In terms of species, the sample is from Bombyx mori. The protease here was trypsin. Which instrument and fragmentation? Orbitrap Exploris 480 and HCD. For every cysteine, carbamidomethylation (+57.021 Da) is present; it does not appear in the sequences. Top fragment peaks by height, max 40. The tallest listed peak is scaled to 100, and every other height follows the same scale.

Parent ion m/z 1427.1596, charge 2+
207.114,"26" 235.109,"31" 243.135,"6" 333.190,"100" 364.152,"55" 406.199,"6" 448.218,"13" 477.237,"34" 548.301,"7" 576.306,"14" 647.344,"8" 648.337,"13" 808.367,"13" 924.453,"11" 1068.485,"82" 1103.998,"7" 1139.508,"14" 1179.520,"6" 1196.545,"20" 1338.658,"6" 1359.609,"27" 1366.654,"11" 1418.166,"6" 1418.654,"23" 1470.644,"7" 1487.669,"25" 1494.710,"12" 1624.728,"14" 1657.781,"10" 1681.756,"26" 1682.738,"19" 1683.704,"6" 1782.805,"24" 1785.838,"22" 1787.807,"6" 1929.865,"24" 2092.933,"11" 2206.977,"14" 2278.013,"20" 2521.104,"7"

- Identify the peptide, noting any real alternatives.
  AYELVANYFTGHQYQPYCSIDGTR 99%

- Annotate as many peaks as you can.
  207.114 is a2, 235.109 is b2, 243.135 is int(EL), 333.190 is y3, 364.152 is b3, 406.199 is int(YEL), 448.218 is y4, 477.237 is b4, 576.306 is b5, 647.344 is b6, 648.337 is y6, 808.367 is y7, 924.453 is b8, 1068.485 is y9, 1103.998 is y18^2+, 1139.508 is y19^2+, 1179.520 is y10-17, 1196.545 is y10, 1338.658 is a12, 1359.609 is y11, 1366.654 is b12, 1418.166 is p-18^2+, 1418.654 is p-17^2+, 1470.644 is y12-17, 1487.669 is y12, 1494.710 is b13, 1624.728 is y13, 1657.781 is b14, 1681.756 is y14, 1782.805 is y15, 1785.838 is b15, 1929.865 is y16, 2092.933 is y17, 2206.977 is y18, 2278.013 is y19

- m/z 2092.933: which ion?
  The peak at m/z 2092.933 is y17: the last 17 residues (YFTGHQYQPYCSIDGTR), charge 1+.

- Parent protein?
  Vitellogenin (VG, Q27309), residues 1434 to 1457; it is shared, with other genes numbering 1.